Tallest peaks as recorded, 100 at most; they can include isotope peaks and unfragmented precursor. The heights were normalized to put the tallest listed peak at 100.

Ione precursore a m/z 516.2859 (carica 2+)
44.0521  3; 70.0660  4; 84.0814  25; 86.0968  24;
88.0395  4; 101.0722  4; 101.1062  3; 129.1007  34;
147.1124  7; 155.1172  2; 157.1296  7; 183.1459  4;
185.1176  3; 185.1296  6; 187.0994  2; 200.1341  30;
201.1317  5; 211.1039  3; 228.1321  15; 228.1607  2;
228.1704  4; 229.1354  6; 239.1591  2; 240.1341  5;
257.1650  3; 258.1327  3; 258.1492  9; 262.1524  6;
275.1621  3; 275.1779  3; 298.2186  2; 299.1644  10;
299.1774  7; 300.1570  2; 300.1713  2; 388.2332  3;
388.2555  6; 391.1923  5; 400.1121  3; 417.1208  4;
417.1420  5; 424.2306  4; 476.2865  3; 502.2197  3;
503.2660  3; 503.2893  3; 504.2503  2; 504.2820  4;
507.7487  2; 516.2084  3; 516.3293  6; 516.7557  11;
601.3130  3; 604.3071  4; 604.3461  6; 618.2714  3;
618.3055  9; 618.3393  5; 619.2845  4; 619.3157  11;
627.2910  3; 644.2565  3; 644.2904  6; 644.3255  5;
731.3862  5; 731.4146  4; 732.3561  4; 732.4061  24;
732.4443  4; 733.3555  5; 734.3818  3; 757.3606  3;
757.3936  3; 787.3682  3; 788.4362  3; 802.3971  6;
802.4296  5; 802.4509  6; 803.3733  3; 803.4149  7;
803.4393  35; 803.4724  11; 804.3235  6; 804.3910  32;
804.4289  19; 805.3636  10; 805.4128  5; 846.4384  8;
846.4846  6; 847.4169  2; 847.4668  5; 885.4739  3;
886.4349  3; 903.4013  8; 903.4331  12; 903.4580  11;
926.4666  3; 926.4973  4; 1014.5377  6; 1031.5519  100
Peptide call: KVWDDIQK
Confidence: 99%
Formula: C47H74N12O14
Precursor mass error: +12.1 ppm
Intensity explained: 40%
Cleavages seen: 7 of 7
Neutral mass: 1030.557 Da
Order taken from the database: none
Annotated peaks:
immonium K-17 84.0814
immonium L/I 86.0968
immonium D 88.0395
immonium Q 101.0722
a1 101.1062
y1-18 129.1007
y1 147.1124
b2 228.1704
y2-18 257.1650
y2-17 258.1492
y2 275.1779
y3 388.2555
y4 503.2893
parent-17^2 507.7487
y5 618.3055
b5-17 627.2910
b5 644.2904
b6 757.3936
y6-17 787.3682
y6 804.3910
b7 885.4739
y7-17 886.4349
y7 903.4580
parent 1031.5519
Probable co-eluting peptide: NLALNIESR, 2+, precursor 515.29. Ions: b2 228.1321, y2 262.1524, y3 391.1923, y4 504.2820, y6 731.4146, y7 802.4509

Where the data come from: Sample details: organism: Lactobacillus reuteri; strain: ATCC 23272; material: cell pellet; time: 60 h growth; medium: MRS broth, anaerobic. Protein cleavage by trypsin. Spectra were acquired on TripleTOF 5600.